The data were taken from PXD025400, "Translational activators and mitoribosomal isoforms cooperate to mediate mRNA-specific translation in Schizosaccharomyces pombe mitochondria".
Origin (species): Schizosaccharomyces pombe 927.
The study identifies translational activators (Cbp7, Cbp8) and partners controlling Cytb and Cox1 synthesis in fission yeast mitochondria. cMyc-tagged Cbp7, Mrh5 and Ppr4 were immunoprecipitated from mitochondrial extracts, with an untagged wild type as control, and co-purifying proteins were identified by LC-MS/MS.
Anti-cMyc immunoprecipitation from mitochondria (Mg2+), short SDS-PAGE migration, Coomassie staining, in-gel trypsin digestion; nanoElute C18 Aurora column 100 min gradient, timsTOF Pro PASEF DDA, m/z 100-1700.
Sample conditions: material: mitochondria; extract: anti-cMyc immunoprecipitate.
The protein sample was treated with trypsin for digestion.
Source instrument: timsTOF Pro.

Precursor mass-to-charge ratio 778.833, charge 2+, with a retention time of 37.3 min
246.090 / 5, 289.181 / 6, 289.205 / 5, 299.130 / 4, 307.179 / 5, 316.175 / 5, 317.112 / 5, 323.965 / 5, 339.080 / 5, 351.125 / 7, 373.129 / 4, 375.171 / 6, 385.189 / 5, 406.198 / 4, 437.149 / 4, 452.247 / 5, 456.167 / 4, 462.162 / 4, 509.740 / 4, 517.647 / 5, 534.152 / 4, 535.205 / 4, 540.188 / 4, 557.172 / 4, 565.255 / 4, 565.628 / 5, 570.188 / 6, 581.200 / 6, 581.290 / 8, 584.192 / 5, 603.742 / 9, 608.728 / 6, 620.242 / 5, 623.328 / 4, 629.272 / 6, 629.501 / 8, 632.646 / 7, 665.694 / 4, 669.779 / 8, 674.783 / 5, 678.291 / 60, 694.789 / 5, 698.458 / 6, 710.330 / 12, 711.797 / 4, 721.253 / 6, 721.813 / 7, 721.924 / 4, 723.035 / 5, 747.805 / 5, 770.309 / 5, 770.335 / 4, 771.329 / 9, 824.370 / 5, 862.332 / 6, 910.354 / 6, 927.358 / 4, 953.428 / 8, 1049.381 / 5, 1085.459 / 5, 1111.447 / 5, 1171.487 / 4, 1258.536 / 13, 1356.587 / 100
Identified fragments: 289.18 y3, 299.13 b3, 452.25 y4, 456.17 b5-NH3, 462.16 int SMEN, 581.29 y5, 669.78 y12-NH3++, 678.29 y12++, 710.33 y6, 721.81 y13++, 770.31 p-NH3++, 824.37 y7, 953.43 y8, 1171.49 y10, 1258.54 y11
Assignment: NSPSSMENEEYAAK
ID confidence: confident, 99%
Mods: none; Calculated monoisotopic mass: 1555.6461 Da; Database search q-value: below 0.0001; Species: Schizosaccharomyces pombe; Observed mass: 1555.651 Da; Stretches of unproven order: S5-M6, A12-K14